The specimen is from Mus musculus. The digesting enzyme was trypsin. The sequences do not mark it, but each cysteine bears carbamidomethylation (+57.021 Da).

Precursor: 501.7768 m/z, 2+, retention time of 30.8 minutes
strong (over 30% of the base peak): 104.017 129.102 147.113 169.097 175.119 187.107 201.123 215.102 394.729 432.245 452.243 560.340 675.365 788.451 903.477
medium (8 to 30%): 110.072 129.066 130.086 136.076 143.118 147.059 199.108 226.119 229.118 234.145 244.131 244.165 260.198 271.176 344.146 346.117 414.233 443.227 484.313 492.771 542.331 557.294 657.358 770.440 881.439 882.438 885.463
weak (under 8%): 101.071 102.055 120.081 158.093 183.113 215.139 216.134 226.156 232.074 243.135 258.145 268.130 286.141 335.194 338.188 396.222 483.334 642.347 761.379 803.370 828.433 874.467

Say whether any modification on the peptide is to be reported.
No reportable modification.

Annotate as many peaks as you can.
y4 432.25, y8²⁺ 452.24, y8 903.48, y1-H2O 129.10, y6 675.37, y7 788.45, b2 215.10, y7²⁺ 394.73, y5 560.34, a2 187.11, y1 147.11, internal-DL-CO 201.12, y1-NH3 130.09, y2 234.15, y4-H2O 414.23, internal-DK 244.13, internal-DL 229.12, y8-H2O 885.46, y6-H2O 657.36, prec-H2O²⁺ 492.77, y5-H2O 542.33, y7-H2O 770.44, internal-DLD 344.15, internal-PT 199.11, y2-H2O 216.13, y3 335.19, internal-KP 226.16, y6²⁺ 338.19, internal-PTS 286.14, internal-PTS-H2O 268.13

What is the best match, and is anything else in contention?
VDLDKPTSK, probability 99%

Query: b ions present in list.
b2.

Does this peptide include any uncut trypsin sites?
The peptide contains none.

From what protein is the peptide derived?
Trans-Golgi network integral membrane protein 1 (Tgoln1, Q62313), residues 172 to 180; number of other genes with the same peptide: 1.

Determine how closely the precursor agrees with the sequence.
m/z calculated: 501.7769. Resulting error: -0.3 ppm.